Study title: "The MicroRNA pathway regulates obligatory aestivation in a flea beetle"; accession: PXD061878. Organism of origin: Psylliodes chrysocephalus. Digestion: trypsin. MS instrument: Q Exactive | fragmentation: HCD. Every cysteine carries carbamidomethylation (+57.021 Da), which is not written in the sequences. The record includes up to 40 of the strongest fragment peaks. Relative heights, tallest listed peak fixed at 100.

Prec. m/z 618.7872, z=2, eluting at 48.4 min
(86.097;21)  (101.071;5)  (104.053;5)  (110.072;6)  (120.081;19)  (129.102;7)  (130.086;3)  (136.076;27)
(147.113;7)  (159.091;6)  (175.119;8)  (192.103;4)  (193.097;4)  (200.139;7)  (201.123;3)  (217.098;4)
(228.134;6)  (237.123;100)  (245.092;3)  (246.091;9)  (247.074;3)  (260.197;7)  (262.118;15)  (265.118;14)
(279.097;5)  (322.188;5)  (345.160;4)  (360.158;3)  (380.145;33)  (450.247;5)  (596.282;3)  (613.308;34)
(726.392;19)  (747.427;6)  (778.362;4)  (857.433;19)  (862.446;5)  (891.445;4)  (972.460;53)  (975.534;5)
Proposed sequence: TYDMIYQFR (very strong)
Elemental formula: C57H81N13O16S | Calculated mass: 1235.5645 Da | Explained intensity: 76% | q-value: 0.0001 | From protein: alpha-glucosidase (PSYICH_LOCUS2102, A0A9P0CI95) | Species: Psylliodes chrysocephalus
Fragment matches: [(86.097, "imm. L/I"), (101.071, "imm. Q"), (104.053, "imm. M"), (120.081, "imm. F"), (136.076, "imm. Y"), (175.119, "y1"), (237.123, "a2"), (247.074, "internal DM"), (265.118, "b2"), (279.097, "internal YD"), (322.188, "y2"), (360.158, "internal DMI"), (380.145, "b3"), (450.247, "y3"), (596.282, "y4-NH3"), (613.308, "y4"), (726.392, "y5"), (857.433, "y6"), (972.460, "y7")]